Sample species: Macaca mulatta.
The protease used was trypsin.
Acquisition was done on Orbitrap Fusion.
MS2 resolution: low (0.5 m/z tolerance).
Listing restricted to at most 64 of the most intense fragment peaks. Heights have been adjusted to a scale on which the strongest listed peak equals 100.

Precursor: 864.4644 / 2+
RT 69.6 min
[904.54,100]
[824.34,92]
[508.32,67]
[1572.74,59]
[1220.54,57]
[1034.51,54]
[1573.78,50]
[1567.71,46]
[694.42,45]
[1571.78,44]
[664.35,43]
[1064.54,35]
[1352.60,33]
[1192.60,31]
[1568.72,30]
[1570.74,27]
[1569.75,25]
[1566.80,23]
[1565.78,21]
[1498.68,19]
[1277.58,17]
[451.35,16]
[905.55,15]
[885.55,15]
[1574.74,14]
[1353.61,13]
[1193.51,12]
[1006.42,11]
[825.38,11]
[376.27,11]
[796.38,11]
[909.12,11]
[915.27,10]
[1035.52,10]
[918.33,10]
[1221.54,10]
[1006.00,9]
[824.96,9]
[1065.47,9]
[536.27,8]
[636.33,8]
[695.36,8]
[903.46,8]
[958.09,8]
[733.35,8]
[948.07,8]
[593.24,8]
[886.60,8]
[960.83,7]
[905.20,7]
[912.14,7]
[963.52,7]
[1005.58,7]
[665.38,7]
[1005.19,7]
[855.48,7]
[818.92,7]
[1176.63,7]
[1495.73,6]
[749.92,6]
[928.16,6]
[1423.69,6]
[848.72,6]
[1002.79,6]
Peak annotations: {"y1": 451.35, "y2": 508.32, "y3": 694.42, "y5": 904.54, "y6": 1064.54, "y8": 1192.60, "y9": 1352.60, "b1": 376.27, "b2": 536.27, "b3": 593.24, "b4": 664.35, "b5": 824.34, "b7": 1034.51, "b8": 1220.54, "b9": 1277.58, "b6-H2O": 903.46, "a4": 636.33, "a5": 796.38, "precursor-H2O^2": 855.48, "b4+i": 665.38, "y3+i": 695.36, "b7+i": 1035.52, "y6+i": 1065.47, "y8+i": 1193.51, "b8+i": 1221.54, "y9+i": 1353.61}
Assignment: [TMTpro]-AC[Carbamidomethyl]GAC[Carbamidomethyl]PLWGK[TMTpro]
Conf.: 99%
Modified residues: a TMTpro tag on the N-terminus, carbamidomethylation on C2, carbamidomethylation on C5 and a TMTpro tag on K10; Cleavages seen: 8 of 9; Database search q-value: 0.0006; Residues the ladder does not order: P6-L7